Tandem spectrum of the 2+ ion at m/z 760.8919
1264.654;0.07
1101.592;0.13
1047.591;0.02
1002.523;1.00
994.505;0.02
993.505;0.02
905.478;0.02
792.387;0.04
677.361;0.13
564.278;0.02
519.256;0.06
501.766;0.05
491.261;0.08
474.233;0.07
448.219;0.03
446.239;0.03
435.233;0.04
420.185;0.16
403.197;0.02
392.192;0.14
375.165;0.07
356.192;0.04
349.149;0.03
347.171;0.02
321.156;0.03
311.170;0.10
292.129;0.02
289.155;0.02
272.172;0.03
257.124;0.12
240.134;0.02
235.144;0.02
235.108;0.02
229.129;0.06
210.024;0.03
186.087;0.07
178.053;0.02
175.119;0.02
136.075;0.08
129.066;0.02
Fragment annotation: 175.119 y1 +R, 272.172 y2 +P, 435.233 y3 +Y, 564.278 y4 +E, 677.361 y5 +I, 792.387 y6 +D, 905.478 y7 +L, 1002.523 y8 +P, 501.766 y8(2+), 1101.592 y9 +V, 1264.654 y10 +Y, 129.066 b2 +AG, 186.087 b3 +G, 257.124 b4 +A, 420.185 b5 +Y, 519.256 b6 +V, 229.129 a4, 392.192 a5, 491.261 a6, 235.108 int(AY), 292.129 int(GAY), 349.149 int(GGAY), 136.075 imm(Y)
Match: AGGAYVPLDIEYPR [0.99]
Precursor mass error: +1.4 ppm
Intensity explained: 81%
Bonds covered: 12 of 13
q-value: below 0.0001
Neutral mass: 1519.769 Da
Order not shown by the fragments: A1-G2

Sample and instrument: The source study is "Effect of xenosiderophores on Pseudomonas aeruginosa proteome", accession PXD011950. The sample was obtained from Pseudomonas aeruginosa PAO1. The sample: strain: PAO1; material: cell lysate; medium: iron-starvation medium. Proteolytic enzyme: trypsin. Instrument | Q Exactive.